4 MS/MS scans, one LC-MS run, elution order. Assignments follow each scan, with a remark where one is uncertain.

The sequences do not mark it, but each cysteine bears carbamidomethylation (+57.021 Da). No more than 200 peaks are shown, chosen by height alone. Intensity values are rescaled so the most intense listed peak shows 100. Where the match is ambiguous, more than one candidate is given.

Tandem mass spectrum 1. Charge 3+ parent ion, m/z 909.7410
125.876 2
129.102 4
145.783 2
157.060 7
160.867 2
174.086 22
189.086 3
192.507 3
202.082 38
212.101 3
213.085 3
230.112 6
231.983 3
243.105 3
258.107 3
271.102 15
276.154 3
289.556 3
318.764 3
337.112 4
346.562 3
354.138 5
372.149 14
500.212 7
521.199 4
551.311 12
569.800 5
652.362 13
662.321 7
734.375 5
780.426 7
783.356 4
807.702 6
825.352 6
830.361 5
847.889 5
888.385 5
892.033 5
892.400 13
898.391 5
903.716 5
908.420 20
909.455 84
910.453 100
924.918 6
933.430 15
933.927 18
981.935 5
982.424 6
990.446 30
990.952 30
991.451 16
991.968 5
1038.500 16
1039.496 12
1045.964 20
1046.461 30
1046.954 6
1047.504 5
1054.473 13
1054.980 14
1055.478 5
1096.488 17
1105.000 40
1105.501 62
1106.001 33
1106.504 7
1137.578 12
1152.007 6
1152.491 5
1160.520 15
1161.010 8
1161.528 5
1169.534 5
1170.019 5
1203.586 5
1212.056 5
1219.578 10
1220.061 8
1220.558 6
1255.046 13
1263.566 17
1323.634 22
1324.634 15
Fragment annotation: 276.154 [y2] | 551.311 [y4] | 652.362 [y5] | 780.426 [y6] | 1038.500 [y8] | 1137.578 [y9] | 1323.634 [y11] | 662.321 [y11²⁺] | 783.356 [y13²⁺] | 847.889 [y14²⁺] | 933.430 [y16²⁺] | 990.446 [y17²⁺] | 1054.473 [y18²⁺] | 1105.000 [y19²⁺] | 1219.578 [y21²⁺] | 202.082 [b2] | 129.102 [y1-H2O] | 924.918 [y16-NH3²⁺] | 981.935 [y17-NH3²⁺] | 1045.964 [y18-NH3²⁺] | 1096.488 [y19-NH3²⁺] | 1160.520 [y20-NH3²⁺] | 271.102 [b3-H2O] | 372.149 [b4-H2O] | 500.212 [b5-H2O] | 174.086 [a2] | 903.716 [prec-NH3³⁺] | 189.086 [int ST] | 212.101 [int TQ-H2O] | 230.112 [int TQ] | 243.105 [int QN] | 258.107 [int EQ] | 933.927 [y16²⁺+i] | 990.952 [y17²⁺+i] | 991.451 [y17²⁺+2i] | 1039.496 [y8+i] | 1046.461 [y18-NH3²⁺+i] | 1046.954 [y18-NH3²⁺+2i] | 1054.980 [y18²⁺+i] | 1055.478 [y18²⁺+2i] | 1105.501 [y19²⁺+i] | 1106.001 [y19²⁺+2i] | 1106.504 [y19²⁺+3i] | 1324.634 [y11+i]
Best candidate: NSSTQTQNGNENQGEVEEQTFKEK at M+1 [0.60]; alternatively NSSTQ[+0.9840]TQNGNENQGEVEEQTFKEK [0.20]; alternatively NSSTQTQ[+0.9840]NGNENQGEVEEQTFKEK [0.05]

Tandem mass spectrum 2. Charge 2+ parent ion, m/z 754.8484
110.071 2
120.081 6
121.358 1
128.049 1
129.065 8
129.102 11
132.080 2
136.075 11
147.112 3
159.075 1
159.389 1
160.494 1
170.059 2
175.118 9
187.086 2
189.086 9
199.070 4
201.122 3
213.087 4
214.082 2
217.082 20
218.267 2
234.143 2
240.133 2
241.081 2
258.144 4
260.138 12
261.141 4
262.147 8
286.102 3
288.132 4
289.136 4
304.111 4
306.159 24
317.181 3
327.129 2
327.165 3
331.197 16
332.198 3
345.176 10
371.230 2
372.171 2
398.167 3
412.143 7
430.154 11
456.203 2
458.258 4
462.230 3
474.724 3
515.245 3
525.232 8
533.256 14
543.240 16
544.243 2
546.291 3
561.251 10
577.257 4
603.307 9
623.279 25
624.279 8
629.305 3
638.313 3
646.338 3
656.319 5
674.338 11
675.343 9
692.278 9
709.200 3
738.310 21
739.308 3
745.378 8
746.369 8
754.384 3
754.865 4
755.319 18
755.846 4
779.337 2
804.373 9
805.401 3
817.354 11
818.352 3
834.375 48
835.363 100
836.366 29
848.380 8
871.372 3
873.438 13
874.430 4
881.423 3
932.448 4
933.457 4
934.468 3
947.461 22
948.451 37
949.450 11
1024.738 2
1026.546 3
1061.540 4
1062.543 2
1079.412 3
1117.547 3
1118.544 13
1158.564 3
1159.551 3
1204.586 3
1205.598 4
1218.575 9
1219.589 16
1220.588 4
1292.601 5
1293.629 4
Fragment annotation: 175.118 [y1] | 306.159 [y2] | 623.279 [y5] | 738.310 [y6] | 835.363 [y7] | 948.451 [y8] | 474.724 [y8²⁺] | 1061.540 [y9] | 1118.544 [y10] | 1205.598 [y11] | 603.307 [y11²⁺] | 1292.601 [y12] | 217.082 [b2] | 304.111 [b3] | 561.251 [b6] | 674.338 [b7] | 817.354 [y7-H2O] | 199.070 [b2-H2O] | 286.102 [b3-H2O] | 430.154 [b5-H2O] | 543.240 [b6-H2O] | 656.319 [b7-H2O] | 189.086 [a2] | 533.256 [a6] | 646.338 [a7] | 213.087 [int PN[+0.9840]] | 240.133 [int SGI-H2O] | 258.144 [int SGI] | 345.176 [int SSGI] | 371.230 [int SGIL] | 544.243 [b6-H2O+i] | 624.279 [y5+i] | 675.343 [b7+i] | 739.308 [y6+i] | 818.352 [y7-H2O+i] | 836.366 [y7+i] | 949.450 [y8+i] | 1062.543 [y9+i]
Best candidate: SESSGILPN[+0.9840]TTDMR [0.99]
Chemical formula: C60H101N17O26S

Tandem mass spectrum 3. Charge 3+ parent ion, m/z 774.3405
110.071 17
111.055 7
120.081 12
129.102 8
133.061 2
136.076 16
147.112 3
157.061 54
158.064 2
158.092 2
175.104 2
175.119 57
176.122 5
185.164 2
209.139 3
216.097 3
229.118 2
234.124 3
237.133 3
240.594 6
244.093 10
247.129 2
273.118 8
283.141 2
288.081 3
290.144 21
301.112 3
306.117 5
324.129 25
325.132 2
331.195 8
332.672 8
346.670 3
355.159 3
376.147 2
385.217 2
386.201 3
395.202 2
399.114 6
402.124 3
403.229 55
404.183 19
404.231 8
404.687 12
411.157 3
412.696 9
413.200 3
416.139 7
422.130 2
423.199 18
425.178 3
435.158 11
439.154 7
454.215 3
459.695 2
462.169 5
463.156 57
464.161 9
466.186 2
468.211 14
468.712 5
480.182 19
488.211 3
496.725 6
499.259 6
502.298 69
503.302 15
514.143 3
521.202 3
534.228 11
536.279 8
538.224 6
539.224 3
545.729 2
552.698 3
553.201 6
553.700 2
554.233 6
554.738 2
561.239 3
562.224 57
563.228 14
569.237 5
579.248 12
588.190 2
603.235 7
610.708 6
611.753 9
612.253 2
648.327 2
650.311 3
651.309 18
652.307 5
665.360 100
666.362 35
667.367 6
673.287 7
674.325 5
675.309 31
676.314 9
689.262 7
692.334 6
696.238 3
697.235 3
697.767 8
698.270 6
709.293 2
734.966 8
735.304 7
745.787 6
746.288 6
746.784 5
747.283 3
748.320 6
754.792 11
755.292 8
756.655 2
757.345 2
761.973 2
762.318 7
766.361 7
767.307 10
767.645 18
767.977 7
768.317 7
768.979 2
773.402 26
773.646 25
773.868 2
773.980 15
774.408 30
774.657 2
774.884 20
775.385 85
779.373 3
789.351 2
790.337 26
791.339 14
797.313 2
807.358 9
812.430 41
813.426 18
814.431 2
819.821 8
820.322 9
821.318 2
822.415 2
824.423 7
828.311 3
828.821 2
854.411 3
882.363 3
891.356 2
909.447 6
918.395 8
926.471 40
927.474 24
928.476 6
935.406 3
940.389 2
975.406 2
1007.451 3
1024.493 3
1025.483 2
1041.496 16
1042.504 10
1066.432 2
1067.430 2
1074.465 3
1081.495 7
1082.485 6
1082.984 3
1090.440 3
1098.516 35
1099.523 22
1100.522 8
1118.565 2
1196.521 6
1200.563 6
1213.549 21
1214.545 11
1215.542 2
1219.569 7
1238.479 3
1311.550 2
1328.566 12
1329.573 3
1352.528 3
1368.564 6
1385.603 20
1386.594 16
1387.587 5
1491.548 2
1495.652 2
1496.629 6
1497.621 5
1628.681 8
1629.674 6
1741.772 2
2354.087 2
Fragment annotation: 175.119 [y1] | 290.144 [y2] | 403.229 [y3] | 502.298 [y4] | 665.360 [y5] | 812.430 [y6] | 926.471 [y7] | 1041.496 [y8] | 1098.516 [y9] | 1213.549 [y10] | 1328.566 [y11] | 1385.603 [y12] | 1628.681 [y14] | 1741.772 [y15] | 1082.485 [y19²⁺] | 158.092 [y1-NH3] | 273.118 [y2-NH3] | 385.217 [y3-H2O] | 386.201 [y3-NH3] | 648.327 [y5-NH3] | 909.447 [y7-NH3] | 1081.495 [y9-NH3] | 1196.521 [y10-NH3] | 1311.550 [y11-NH3] | 1368.564 [y12-NH3] | 1495.652 [y13-H2O] | 1496.629 [y13-NH3] | 748.320 [y13-H2O²⁺] | 463.156 [b4-H2O] | 562.224 [b5-H2O] | 675.309 [b6-H2O] | 790.337 [b7-H2O] | 918.395 [b8-H2O] | 459.695 [b8-H2O²⁺] | 975.406 [b9-H2O] | 488.211 [b9-H2O²⁺] | 1090.440 [b10-H2O] | 545.729 [b10-H2O²⁺] | 603.235 [b11-H2O²⁺] | 689.262 [b13-H2O²⁺] | 1491.548 [b14-H2O] | 746.288 [b14-H2O²⁺] | 819.821 [b15-H2O²⁺] | 209.139 [int HV-CO] | 216.097 [int DQ-CO] | 229.118 [int ID] | 237.133 [int HV] | 244.093 [int DQ] | 288.081 [int GDD] | 301.112 [int DQG] | 306.117 [int GEH-H2O] | 324.129 [int GEH] | 402.124 [int DGDN] | 416.139 [int DQGD] | 423.199 [int GEHV] | 425.178 [int NFY] | 110.071 [immonium H] | 120.081 [immonium F] | 136.076 [immonium Y] | 176.122 [y1+i] | 325.132 [int GEH+i] | 404.231 [y3+i] | 464.161 [b4-H2O+i] | 503.302 [y4+i] | 563.228 [b5-H2O+i] | 666.362 [y5+i] | 667.367 [y5+2i] | 676.314 [b6-H2O+i] | 746.784 [b14-H2O²⁺+i] | 747.283 [b14-H2O²⁺+2i] | 791.339 [b7-H2O+i] | 813.426 [y6+i] | 814.431 [y6+2i] | 820.322 [b15-H2O²⁺+i] | 927.474 [y7+i] | 928.476 [y7+2i] | 1042.504 [y8+i] | 1082.984 [y19²⁺+i] | 1099.523 [y9+i] | 1100.522 [y9+2i] | 1214.545 [y10+i] | 1215.542 [y10+2i] | 1329.573 [y11+i] | 1497.621 [y13-NH3+i] | 1629.674 [y14+i]
Best candidate: [+42.0106]-DGEHVIDQGDDGDNFYVIDR [0.90]
Chemical formula: C98H141N27O39

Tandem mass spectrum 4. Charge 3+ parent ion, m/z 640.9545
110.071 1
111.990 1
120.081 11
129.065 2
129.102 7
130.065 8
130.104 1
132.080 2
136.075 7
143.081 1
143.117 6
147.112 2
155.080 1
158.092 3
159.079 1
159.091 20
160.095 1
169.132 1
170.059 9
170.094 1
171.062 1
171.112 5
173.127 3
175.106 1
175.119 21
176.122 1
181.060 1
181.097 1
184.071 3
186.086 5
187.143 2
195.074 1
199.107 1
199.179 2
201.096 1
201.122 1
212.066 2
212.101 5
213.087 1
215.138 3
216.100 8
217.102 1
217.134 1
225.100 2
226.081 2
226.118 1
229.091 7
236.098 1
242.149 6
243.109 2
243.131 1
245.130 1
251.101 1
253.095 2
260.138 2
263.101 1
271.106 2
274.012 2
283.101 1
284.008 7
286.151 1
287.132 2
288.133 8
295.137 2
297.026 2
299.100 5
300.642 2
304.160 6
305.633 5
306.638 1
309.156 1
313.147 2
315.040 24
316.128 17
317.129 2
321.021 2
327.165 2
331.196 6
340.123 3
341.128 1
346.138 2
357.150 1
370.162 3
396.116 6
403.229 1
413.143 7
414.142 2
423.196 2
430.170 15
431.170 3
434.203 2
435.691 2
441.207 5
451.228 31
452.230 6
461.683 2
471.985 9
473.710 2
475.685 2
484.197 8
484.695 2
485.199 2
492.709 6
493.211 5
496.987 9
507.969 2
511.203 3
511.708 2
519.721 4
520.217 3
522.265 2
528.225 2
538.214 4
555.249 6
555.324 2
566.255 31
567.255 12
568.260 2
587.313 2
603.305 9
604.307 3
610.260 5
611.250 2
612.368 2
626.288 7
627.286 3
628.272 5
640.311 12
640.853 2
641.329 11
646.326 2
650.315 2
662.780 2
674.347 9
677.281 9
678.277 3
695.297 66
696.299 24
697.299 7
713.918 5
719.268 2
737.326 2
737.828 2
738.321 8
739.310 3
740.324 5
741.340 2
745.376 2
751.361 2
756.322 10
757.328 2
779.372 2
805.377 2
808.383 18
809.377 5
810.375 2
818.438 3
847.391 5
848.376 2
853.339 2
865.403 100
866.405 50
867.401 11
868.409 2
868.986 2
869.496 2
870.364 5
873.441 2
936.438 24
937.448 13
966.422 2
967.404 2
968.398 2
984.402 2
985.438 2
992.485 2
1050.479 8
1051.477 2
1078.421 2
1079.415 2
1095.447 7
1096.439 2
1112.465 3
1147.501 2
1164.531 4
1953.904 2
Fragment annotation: 175.119 [y1] | 304.160 [y2] | 451.228 [y3] | 226.118 [y3²⁺] | 566.255 [y4] | 695.297 [y5] | 808.383 [y6] | 865.403 [y7] | 936.438 [y8] | 1050.479 [y9] | 1164.531 [y10] | 316.128 [b2] | 430.170 [b3] | 628.272 [b5] | 756.322 [b6] | 870.364 [b7] | 984.402 [b8] | 1112.465 [b10] | 158.092 [y1-NH3] | 286.151 [y2-H2O] | 287.132 [y2-NH3] | 434.203 [y3-NH3] | 677.281 [y5-H2O] | 847.391 [y7-H2O] | 848.376 [y7-NH3] | 1147.501 [y10-NH3] | 737.326 [y13-NH3²⁺] | 413.143 [b3-NH3] | 610.260 [b5-H2O] | 611.250 [b5-NH3] | 738.321 [b6-H2O] | 739.310 [b6-NH3] | 853.339 [b7-NH3] | 1095.447 [b10-NH3] | 288.133 [a2] | 129.065 [int AG] | 143.117 [int GL-CO] | 171.112 [int GL] | 181.097 [int PT-H2O] | 186.086 [int NA] | 199.107 [int PT] | 201.096 [int NN-CO] | 212.101 [int NP] | 215.138 [int LE-CO] | 229.091 [int NN] | 242.149 [int AGL] | 243.109 [int QN] | 243.131 [int LE] | 263.101 [int DF] | 295.137 [int NPT-H2O] | 309.156 [int PTQ-H2O] | 313.147 [int NPT] | 327.165 [int PTQ] | 357.150 [int QNN] | 441.207 [int NPTQ] | 555.249 [int PTQNN] | 626.288 [int PTQNNA] | 120.081 [immonium F] | 159.091 [immonium W] | 160.095 [immonium W+i] | 176.122 [y1+i] | 317.129 [b2+i] | 431.170 [b3+i] | 452.230 [y3+i] | 567.255 [y4+i] | 568.260 [y4+2i] | 627.286 [int PTQNNA+i] | 696.299 [y5+i] | 697.299 [y5+2i] | 737.828 [y13-NH3²⁺+i] | 757.328 [b6+i] | 866.405 [y7+i] | 867.401 [y7+2i] | 868.409 [y7+3i] | 937.448 [y8+i] | 1051.477 [y9+i]
Best candidate: WENPTQNNAGLEDFER at M+1 [0.90]
Chemical formula: C82H118N24O30

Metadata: In terms of species, the sample is from Homo sapiens. Digestion enzyme: trypsin. The experiment used HCD for fragmentation.